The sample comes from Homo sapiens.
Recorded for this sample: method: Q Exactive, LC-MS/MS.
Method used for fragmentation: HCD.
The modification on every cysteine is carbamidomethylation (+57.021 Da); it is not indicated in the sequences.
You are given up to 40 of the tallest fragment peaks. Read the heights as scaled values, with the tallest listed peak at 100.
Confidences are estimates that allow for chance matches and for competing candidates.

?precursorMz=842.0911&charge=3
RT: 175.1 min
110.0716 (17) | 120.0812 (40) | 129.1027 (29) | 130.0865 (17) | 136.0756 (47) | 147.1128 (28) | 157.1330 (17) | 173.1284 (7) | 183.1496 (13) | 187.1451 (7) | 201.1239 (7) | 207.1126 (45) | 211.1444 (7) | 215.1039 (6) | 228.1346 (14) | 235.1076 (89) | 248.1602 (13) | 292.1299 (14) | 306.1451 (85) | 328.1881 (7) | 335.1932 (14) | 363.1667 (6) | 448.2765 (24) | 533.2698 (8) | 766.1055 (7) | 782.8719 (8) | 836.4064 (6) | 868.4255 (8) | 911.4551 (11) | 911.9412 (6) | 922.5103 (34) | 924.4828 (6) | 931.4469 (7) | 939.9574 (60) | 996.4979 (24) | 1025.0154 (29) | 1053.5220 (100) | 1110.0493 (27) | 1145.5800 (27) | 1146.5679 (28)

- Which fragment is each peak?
    147.1128 y1 +K
  248.1602 y2 +T
  335.1932 y3 +S
  448.2765 y4 +L
  782.8719 y13^2
  911.4551 y16^2 +SGI
  939.9574 y17^2 +G
  996.4979 y18^2 +L
  1025.0154 y19^2 +G
  1053.5220 y20^2 +G
  1110.0493 y21^2 +L
  1145.5800 y22^2 +A
  235.1076 b2 +AY
  306.1451 b3 +A
  533.2698 b6 +LGG
  129.1027 y1-18
  130.0865 y1-17
  931.4469 y17-17^2
  207.1126 a2
  836.4064 precursor-17^3
  173.1284 internal LS-28
  201.1239 internal LS
  228.1346 internal LGG
  136.0756 imm. Y

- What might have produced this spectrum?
  AYALGGLGSGICPNRETLMDLSTK
Confidence: firm
Competing matches: -

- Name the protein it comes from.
  Carbamoyl-phosphate synthase [ammonia], mitochondrial (CPS1, P31327), residues 589 to 612.

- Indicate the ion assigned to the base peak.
  At m/z 1053.5220 the ion is y20^2, which denotes the last 20 residues (GGLGSGICPNRETLMDLSTK), charge 2+.